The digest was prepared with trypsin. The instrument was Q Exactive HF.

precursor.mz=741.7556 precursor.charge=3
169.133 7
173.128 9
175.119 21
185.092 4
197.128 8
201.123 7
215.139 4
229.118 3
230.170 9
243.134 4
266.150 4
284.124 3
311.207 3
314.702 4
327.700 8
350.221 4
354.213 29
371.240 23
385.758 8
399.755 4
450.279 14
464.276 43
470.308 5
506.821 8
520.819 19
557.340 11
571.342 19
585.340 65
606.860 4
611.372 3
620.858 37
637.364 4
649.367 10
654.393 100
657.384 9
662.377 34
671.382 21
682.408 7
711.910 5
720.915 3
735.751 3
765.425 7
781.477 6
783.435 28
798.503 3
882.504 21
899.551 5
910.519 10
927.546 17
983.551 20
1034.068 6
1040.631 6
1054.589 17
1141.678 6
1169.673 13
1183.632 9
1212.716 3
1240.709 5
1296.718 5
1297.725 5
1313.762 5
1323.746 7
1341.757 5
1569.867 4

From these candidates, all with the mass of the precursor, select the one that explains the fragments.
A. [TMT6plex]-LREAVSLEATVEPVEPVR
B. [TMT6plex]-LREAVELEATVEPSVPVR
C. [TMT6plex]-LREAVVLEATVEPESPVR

Candidate B, [TMT6plex]-LREAVELEATVEPSVPVR. Ion matches (b and y): 6 for A, 28 for B and 6 for C.

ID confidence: 99%
Peak labels: 169.133 [int. VP-CO]; 173.128 [int. TV-CO]; 175.119 [y1]; 185.092 [int. PS]; 197.128 [int. VP]; 201.123 [int. TV]; 215.139 [int. EL-CO]; 229.118 [int. VE]; 230.170 [whole tag]; 243.134 [int. EL]; 314.702 [b3++]; 327.700 [y6++]; 350.221 [b4++]; 354.213 [y3-NH3]; 371.240 [y3]; 399.755 [b5++]; 464.276 [b6++]; 470.308 [y4]; 520.819 [b7++]; 557.340 [y5]; 585.340 [b8++]; 611.372 [b3-NH3]; 620.858 [b9++]; 637.364 [y6-NH3]; 654.393 [y6]; 662.377 [b10-H2O++]; 671.382 [b10++]; 682.408 [b4-NH3]; 711.910 [b11-H2O++]; 720.915 [b11++]; 735.751 [prec-H2O+++]; 765.425 [y7-H2O]; 781.477 [b5-NH3]; 783.435 [y7]; 798.503 [b5]; 882.504 [y8]; 899.551 [a6]; 910.519 [b6-NH3]; 927.546 [b6]; 983.551 [y9]; 1040.631 [b7]; 1054.589 [y10]; 1141.678 [a8]; 1169.673 [b8]; 1183.632 [y11]; 1212.716 [a9]; 1240.709 [b9]; 1296.718 [y12]; 1297.725 [y12 13C]; 1313.762 [a10]; 1323.746 [b10-H2O]; 1341.757 [b10]; 1569.867 [b12]